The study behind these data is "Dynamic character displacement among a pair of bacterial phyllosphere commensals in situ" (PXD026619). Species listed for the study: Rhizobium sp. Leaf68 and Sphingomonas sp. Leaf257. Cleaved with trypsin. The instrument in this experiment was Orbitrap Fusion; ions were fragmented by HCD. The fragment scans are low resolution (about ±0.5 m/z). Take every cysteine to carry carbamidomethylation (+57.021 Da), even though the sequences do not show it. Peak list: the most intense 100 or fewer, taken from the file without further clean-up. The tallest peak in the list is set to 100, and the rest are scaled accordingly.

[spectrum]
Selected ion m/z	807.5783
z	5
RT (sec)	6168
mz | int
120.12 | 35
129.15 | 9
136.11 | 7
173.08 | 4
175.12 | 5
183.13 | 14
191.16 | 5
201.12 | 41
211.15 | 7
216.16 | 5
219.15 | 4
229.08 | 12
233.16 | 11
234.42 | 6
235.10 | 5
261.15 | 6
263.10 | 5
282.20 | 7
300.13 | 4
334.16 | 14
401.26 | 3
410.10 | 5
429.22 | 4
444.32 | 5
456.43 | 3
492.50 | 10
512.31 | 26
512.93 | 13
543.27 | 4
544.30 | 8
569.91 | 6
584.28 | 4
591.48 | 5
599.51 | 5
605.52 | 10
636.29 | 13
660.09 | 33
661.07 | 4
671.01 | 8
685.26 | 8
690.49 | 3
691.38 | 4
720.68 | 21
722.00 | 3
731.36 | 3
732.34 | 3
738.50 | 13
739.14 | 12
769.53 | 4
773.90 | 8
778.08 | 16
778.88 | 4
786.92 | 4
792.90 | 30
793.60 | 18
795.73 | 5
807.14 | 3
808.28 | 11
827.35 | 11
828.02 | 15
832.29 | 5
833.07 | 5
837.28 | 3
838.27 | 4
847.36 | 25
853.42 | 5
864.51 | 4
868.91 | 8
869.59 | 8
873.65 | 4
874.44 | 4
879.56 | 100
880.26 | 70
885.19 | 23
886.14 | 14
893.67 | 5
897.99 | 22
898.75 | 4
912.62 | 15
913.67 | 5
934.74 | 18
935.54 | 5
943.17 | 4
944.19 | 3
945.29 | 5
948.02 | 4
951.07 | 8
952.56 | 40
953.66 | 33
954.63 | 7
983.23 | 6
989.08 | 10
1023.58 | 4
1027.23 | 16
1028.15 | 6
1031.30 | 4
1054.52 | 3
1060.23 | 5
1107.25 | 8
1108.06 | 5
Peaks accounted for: y1 (175.12), y8 (952.56), y9 (1023.58), y9^2 (512.31), y11^2 (605.52), y12^2 (671.01), y13^2 (720.68), y14^2 (778.08), y16^2 (885.19), y17^3 (636.29), y18^2 (1027.23), y18^3 (685.26), y19^2 (1107.25), y19^3 (738.50), y20^3 (792.90), y21^3 (847.36), y22^3 (879.56), y23^3 (912.62), y24^3 (951.07), b2 (229.08), b3 (300.13), b2-H2O (211.15), a2 (201.12), y15^2 or b20^3 (827.35), immonium F (120.12), immonium Y (136.11)
Proposed peptide: EVAFDFFSKLDVPYYCFHDVDVMADAQGVAEHRR, 99%
Modified residues: only the fixed ones
Share of listed intensity explained: 46%
Backbone bonds with an ion: 18 of 33
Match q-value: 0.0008
Measured neutral mass: 4032.855 Da
Residues whose order the peaks leave open: E1-V2, F4-L10, D19-V20, A24-D25, Q27-R33